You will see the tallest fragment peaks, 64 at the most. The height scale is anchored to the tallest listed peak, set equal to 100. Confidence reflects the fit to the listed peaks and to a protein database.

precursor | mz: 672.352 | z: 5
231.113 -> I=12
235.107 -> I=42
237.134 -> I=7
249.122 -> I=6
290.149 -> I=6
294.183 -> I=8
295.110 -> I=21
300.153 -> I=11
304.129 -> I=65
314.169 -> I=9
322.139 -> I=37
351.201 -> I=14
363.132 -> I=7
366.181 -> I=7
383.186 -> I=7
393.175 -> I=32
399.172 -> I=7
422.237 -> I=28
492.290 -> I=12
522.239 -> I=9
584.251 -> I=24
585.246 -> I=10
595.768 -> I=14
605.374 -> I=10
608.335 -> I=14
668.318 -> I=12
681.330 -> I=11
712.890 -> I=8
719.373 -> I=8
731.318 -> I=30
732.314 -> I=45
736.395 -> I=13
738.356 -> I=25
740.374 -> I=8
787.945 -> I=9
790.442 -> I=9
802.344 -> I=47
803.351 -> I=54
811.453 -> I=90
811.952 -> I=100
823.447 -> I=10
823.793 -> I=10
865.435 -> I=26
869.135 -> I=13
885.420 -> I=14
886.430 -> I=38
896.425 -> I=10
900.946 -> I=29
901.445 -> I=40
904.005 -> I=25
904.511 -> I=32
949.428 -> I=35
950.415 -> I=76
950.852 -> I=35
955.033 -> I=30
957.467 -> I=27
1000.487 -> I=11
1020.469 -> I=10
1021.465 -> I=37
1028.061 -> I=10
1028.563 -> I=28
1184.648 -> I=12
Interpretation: FM[Oxidation]SQPFHVAEIFTGKPGK[Dimethyl]FVSLEQSVAGFK
ID confidence: long shot
Explained peaks:
231.113 -> I=12 [b2-CH4SO]
235.107 -> I=42 [unknown]
237.134 -> I=7 [unknown]
249.122 -> I=6 [unknown]
290.149 -> I=6 [unknown]
294.183 -> I=8 [y2]
295.110 -> I=21 [b2]
300.153 -> I=11 [int(VAE)]
304.129 -> I=65 [unknown]
314.169 -> I=9 [int(AEI)]
322.139 -> I=37 [unknown]
351.201 -> I=14 [y3]
363.132 -> I=7 [int(M[Oxidation]SQ)]
366.181 -> I=7 [unknown]
383.186 -> I=7 [unknown]
393.175 -> I=32 [unknown]
399.172 -> I=7 [unknown]
422.237 -> I=28 [y4]
492.290 -> I=12 [unknown]
522.239 -> I=9 [b9-H2O(2+)]
584.251 -> I=24 [unknown]
585.246 -> I=10 [unknown]
595.768 -> I=14 [b10(2+)]
605.374 -> I=10 [unknown]
608.335 -> I=14 [y6]
668.318 -> I=12 [unknown]
681.330 -> I=11 [int(PFHVAE)]
712.890 -> I=8 [unknown]
719.373 -> I=8 [y7-NH3]
731.318 -> I=30 [unknown]
732.314 -> I=45 [unknown]
736.395 -> I=13 [y7]
738.356 -> I=25 [unknown]
740.374 -> I=8 [unknown]
787.945 -> I=9 [unknown]
790.442 -> I=9 [unknown]
802.344 -> I=47 [unknown]
803.351 -> I=54 [unknown]
811.453 -> I=90 [y15(2+)]
811.952 -> I=100 [y15(2+) isotope]
823.447 -> I=10 [unknown]
823.793 -> I=10 [unknown]
865.435 -> I=26 [y8]
869.135 -> I=13 [unknown]
885.420 -> I=14 [unknown]
886.430 -> I=38 [unknown]
896.425 -> I=10 [unknown]
900.946 -> I=29 [unknown]
901.445 -> I=40 [unknown]
904.005 -> I=25 [y17(2+)]
904.511 -> I=32 [y17(2+) isotope]
949.428 -> I=35 [unknown]
950.415 -> I=76 [unknown]
950.852 -> I=35 [unknown]
955.033 -> I=30 [unknown]
957.467 -> I=27 [unknown]
1000.487 -> I=11 [unknown]
1020.469 -> I=10 [unknown]
1021.465 -> I=37 [unknown]
1028.061 -> I=10 [y19(2+)]
1028.563 -> I=28 [unknown]
1184.648 -> I=12 [y22(2+)]

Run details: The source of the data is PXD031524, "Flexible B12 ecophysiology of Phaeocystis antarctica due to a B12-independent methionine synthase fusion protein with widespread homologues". The origin of the sample is Phaeocystis antarctica. Proteins were proteolysed with trypsin. Instrument: Q Exactive.